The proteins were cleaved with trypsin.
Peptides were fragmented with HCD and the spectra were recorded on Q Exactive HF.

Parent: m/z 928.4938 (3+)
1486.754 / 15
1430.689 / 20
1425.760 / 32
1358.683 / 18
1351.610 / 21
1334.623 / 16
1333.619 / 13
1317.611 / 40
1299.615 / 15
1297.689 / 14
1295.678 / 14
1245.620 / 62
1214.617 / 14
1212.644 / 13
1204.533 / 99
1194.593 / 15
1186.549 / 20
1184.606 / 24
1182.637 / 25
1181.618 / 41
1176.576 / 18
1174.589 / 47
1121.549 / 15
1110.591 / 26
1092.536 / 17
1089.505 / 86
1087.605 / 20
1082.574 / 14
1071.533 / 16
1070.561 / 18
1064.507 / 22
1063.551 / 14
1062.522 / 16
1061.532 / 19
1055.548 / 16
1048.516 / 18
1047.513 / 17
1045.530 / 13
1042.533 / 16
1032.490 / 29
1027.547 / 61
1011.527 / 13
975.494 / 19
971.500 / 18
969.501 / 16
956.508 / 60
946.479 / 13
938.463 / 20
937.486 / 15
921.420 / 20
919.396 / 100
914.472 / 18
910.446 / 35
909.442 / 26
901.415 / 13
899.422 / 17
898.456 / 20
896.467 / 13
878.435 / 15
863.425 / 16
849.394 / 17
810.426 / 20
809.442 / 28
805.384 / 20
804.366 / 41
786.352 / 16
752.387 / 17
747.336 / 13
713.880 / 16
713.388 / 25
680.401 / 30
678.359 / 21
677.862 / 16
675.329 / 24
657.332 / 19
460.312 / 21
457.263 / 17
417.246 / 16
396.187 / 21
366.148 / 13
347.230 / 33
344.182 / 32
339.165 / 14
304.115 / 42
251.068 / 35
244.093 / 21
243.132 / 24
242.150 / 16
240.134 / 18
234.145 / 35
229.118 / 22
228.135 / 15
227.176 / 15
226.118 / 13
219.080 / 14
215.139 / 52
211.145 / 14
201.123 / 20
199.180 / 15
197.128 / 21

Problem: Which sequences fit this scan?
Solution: TIELAEKEGVNLGAIAM[+15.9949]AFEGYILSK
Probability: 99%

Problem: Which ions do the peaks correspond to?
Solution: b(2)-H2O at 197.128 | b(2) at 215.139 | y(2) at 234.145 | int LGA at 242.150 | b(3) at 344.182 | y(3) at 347.230 | int M[+15.9949]AF at 366.148 | b(4) at 457.263 | y(4) at 460.312 | b(13)++ at 677.862 | b(13)++ isotope at 678.359 | y(6) at 680.401 | b(14)++ at 713.388 | y(7) at 809.442 | b(8)-H2O at 896.467 | y(17)-NH3++ at 898.456 | b(8) at 914.472 | y(8) at 956.508 | b(9) at 971.500 | y(9) at 1027.547 | y(20)-NH3++ at 1055.548 | b(10) at 1070.561 | y(10) at 1174.589 | y(11)-CH4SO at 1181.618 | b(11) at 1184.606 | y(11) at 1245.620 | b(12) at 1297.689 | y(12) at 1358.683 | b(14) at 1425.760 | y(14) at 1486.754

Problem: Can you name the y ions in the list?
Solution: y2, y3, y4, y6, y7, y8, y9, y10, y11, y12 and y14.

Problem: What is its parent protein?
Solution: PROP1-like PPR domain-containing protein (PMEA_00026803, A0AAU9XN12, Pocillopora meandrina), residues 542 to 567.